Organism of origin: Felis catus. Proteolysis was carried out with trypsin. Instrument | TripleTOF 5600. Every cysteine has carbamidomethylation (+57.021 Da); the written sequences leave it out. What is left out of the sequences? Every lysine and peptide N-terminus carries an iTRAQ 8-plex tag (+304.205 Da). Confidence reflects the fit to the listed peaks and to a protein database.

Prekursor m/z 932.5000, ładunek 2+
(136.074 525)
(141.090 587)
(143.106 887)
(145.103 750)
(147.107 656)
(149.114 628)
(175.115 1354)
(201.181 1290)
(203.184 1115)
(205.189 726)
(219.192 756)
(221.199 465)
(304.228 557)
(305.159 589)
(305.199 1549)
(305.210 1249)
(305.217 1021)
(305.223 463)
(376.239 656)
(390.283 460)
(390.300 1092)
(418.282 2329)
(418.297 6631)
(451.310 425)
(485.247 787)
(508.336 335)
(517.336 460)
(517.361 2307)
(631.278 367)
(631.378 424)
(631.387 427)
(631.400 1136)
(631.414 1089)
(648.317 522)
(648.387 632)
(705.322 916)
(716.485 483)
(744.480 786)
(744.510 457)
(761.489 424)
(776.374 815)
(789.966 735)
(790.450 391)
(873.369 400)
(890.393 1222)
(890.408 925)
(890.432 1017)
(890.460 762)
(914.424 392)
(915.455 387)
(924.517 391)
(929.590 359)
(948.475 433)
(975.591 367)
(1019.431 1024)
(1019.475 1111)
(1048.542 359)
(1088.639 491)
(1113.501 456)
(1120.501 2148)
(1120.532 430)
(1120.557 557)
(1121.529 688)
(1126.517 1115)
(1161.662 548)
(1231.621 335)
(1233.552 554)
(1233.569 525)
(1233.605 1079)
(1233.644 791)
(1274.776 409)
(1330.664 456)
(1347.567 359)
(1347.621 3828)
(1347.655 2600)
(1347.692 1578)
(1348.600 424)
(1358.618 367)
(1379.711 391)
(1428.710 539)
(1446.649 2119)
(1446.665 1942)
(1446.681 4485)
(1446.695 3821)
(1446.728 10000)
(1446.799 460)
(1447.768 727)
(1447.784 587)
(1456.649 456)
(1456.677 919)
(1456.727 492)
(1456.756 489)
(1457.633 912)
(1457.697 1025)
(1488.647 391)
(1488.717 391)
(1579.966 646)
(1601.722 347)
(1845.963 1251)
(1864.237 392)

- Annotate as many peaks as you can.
  - 136.074: immonium Y
- 305.159: y2-NH3
- 305.210: tag ion
- 390.300: a1
- 418.297: b1
- 485.247: y3
- 517.361: b2
- 631.278: y4-NH3
- 631.414: b3
- 648.317: y4
- 705.322: y5
- 744.480: b4
- 776.374: y6
- 890.408: y7
- 1019.475: y8
- 1088.639: b7
- 1120.501: y9
- 1233.605: y10
- 1347.621: y11
- 1428.710: y12-H2O
- 1446.695: y12

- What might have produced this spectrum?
    IVNLTENAGYYFR | very strong, 99%

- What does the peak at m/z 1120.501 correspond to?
  That's y9 at m/z 1120.501, in other words the last 9 residues (TENAGYYFR), charge 1+.

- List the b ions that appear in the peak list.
  b1, b2, b3, b4 and b7.

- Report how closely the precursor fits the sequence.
  The calculated m/z equals 932.4990; accordingly, the error equals +1.1 ppm.

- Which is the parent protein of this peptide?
  Titin (TTN, A0ABI8A553), residues 32928 to 32940.